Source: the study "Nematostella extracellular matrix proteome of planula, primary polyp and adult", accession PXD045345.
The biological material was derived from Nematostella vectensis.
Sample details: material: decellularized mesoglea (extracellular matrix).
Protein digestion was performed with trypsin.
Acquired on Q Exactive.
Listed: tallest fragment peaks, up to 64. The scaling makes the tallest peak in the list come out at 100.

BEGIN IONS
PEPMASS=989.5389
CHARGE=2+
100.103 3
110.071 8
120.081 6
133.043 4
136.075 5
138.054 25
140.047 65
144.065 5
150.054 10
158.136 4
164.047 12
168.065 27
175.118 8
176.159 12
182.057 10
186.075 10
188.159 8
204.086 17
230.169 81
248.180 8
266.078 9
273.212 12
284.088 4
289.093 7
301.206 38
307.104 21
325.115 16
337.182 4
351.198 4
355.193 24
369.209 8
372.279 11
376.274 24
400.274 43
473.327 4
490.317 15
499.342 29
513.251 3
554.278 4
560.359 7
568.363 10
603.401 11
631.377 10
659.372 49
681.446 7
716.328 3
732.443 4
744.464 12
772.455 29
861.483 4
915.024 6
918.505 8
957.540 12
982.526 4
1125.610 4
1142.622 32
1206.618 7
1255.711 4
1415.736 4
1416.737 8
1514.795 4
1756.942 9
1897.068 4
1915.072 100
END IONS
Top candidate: [TMT6plex]-AVVC[Carbamidomethyl]IPTM[Oxidation]EELNK[TMT6plex]
Probability correct: 0.99
Precursor mass error: -2.4 ppm
Intensity explained: 46%
Backbone bonds with an ion: 10 of 12
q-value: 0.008
Species: Nematostella vectensis
Observed mass: 1977.063 Da
Explained peaks: 133.043 -> Imm-C(cam), 230.169 -> cleaved tag, 273.212 -> a1, 301.206 -> b1, 372.279 -> a2, 376.274 -> y1, 400.274 -> b2, 490.317 -> y2, 499.342 -> b3, 603.401 -> y3, 631.377 -> a4, 659.372 -> b4, 732.443 -> y4, 744.464 -> a5, 772.455 -> b5, 861.483 -> y5, 957.540 -> prec-CH4SO++, 1142.622 -> y8-CH4SO, 1206.618 -> y8, 1255.711 -> y9-CH4SO, 1415.736 -> y10-CH4SO, 1514.795 -> y11-CH4SO